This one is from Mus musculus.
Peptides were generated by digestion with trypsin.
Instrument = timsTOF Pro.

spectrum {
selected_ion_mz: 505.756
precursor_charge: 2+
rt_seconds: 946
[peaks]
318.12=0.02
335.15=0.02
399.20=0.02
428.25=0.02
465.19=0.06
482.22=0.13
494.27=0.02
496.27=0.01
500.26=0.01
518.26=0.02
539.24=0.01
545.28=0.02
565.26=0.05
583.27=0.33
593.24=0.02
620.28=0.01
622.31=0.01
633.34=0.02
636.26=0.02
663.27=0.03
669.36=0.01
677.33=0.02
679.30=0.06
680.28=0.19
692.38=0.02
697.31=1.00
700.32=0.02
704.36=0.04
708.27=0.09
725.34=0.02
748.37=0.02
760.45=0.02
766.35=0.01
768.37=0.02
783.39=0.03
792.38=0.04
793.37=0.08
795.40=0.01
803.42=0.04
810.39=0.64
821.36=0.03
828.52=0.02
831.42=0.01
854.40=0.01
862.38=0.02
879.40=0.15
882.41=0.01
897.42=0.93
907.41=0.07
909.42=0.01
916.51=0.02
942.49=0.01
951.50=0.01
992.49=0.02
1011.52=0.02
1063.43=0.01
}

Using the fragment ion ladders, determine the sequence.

Precursor neutral mass is 1009.497 Da (m/z 505.756, charge state 2+).

The y series is read from the C-terminus and starts from water plus a proton (19.018):
y2 335.15: +316.13 = a gap that may be C(+57.02) + R (this step gives no order)
y3 482.22: +147.07 = F
y4 583.27: +101.05 = T
y5 697.31: +114.04 = N
y6 810.39: +113.08 = L/I
y7 897.42: +87.03 = S
Gap from the last y ion to MH+: 113.08 = L/I

These singly charged ions give only part of the sequence: LSLNTF{316.13}. Each L may be isoleucine.

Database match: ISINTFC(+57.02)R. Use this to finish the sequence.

316.13 = C(+57.02)R (calculated 316.132)
The peptide's calculated mass is 1009.502 Da.

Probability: 0.99
Peak assignments: 318.12: y2-NH3 | 335.15: y2 | 428.25: b4 | 465.19: y3-NH3 | 482.22: y3 | 565.26: y4-H2O | 583.27: y4 | 679.30: y5-H2O | 680.28: y5-NH3 | 697.31: y5 | 792.38: y6-H2O | 793.37: y6-NH3 | 810.39: y6 | 897.42: y7